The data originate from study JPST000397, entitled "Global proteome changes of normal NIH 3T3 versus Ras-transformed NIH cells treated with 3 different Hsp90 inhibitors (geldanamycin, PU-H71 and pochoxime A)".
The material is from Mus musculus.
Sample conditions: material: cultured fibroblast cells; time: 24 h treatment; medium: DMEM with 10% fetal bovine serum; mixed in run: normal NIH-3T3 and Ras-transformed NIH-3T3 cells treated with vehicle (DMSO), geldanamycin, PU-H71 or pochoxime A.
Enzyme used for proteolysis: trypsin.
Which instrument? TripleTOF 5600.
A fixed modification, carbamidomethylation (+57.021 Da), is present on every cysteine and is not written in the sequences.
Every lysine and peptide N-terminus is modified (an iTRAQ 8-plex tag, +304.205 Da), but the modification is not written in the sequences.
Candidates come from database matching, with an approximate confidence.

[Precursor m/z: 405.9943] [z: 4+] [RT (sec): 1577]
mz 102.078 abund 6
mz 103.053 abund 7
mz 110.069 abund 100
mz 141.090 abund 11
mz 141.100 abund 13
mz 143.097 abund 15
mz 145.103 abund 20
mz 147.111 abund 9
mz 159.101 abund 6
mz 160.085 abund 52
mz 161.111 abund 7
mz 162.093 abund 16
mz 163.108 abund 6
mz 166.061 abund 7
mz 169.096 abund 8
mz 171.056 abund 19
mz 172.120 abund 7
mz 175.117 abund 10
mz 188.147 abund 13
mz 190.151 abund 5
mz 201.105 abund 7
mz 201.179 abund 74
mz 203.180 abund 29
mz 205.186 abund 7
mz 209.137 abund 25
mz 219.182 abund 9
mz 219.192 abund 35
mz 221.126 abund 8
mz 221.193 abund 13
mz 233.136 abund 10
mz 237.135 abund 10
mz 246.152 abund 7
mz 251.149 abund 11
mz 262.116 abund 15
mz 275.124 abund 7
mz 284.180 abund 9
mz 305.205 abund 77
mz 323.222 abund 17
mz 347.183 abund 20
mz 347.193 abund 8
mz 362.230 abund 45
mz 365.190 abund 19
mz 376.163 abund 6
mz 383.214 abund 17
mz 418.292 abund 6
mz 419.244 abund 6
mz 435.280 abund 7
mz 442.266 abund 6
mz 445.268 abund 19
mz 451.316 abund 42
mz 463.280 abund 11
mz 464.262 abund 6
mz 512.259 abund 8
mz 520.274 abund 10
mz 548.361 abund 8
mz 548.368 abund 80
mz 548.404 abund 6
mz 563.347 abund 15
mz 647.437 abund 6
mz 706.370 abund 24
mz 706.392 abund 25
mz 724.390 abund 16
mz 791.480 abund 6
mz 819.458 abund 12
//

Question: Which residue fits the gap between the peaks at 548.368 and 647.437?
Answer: Subtraction gives 99.069, which matches the residue mass of valine (V) (99.068).

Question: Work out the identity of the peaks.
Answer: 110.069 = imm H, 362.230 = b(1), 365.190 = internal NIH, 435.280 = a(2), 445.268 = b(2)-H2O, 451.316 = y(1), 463.280 = b(2), 464.262 = internal NIHV, 512.259 = internal FNIH, 548.368 = y(2), 647.437 = y(3), 724.390 = b(4), 819.458 = b(5)-H2O

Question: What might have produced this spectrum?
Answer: GTFNIHVPK
Conf.: near certain

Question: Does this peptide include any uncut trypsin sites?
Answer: None.

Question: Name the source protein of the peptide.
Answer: Embigin (Emb, P21995), residues 154 to 162.